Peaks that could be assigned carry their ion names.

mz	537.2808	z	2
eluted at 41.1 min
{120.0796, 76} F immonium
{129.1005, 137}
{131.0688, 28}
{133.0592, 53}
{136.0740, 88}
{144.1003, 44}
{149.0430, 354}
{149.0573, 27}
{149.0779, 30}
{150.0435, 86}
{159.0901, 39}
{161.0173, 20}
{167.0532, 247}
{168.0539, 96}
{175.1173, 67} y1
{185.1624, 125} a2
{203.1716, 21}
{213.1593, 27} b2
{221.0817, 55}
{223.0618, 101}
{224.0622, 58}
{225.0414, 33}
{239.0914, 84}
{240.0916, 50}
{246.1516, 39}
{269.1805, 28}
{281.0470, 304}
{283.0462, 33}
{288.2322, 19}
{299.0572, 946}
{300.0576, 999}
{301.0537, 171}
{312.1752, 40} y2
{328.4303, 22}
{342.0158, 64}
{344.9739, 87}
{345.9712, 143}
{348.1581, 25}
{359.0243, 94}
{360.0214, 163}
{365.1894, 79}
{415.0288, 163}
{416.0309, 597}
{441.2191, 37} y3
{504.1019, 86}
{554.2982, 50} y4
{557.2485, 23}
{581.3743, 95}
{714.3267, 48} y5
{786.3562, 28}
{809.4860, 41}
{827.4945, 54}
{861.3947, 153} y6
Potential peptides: {"LVFC(+57.02)LEHR": "90%"}
Modified residues: carbamidomethylation on C4; Molecular formula: C48H76N14O12S; Mass error: -1.6 ppm; Bonds covered: 6 of 7; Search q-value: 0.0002; Residues the ladder does not order: L1-V2

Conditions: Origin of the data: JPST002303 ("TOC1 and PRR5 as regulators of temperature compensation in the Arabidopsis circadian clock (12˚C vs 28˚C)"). Sample origin: Arabidopsis thaliana. Protein cleavage by trypsin. MS/MS on Orbitrap Exploris 480, fragmentation by HCD.